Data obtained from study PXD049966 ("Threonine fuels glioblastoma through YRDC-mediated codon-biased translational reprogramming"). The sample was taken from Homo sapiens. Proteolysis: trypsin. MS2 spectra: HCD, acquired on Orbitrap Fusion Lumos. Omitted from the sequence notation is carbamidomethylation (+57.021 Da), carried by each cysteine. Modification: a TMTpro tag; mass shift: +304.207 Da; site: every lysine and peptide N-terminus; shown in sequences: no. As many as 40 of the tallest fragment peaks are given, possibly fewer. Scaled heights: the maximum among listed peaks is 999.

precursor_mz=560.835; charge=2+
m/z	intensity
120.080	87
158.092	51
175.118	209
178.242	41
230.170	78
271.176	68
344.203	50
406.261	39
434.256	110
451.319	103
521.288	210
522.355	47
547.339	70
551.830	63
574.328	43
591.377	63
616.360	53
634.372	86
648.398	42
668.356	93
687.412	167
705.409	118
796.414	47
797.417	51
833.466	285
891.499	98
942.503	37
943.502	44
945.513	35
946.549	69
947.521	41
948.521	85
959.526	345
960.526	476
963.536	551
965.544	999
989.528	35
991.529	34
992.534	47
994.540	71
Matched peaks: b5 = 833.466 | y1 = 175.118 | y6 = 687.412 | b4 = 705.409 | b1 = 434.256 | b3 = 634.372 | b2 = 547.339 | b6 = 946.549 | y2-NH3 = 271.176 | parent-H2O^2 = 551.830 | b3-H2O = 616.360 | y1-NH3 = 158.092 | y5 = 574.328 | a1 = 406.261
Proposed peptide: EISAQIR, probability 95%
Elemental formula: C42[13C]7H86N12[15N]2O15; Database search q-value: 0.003; Precursor neutral mass: 1119.655 Da; Order not shown by the fragments: none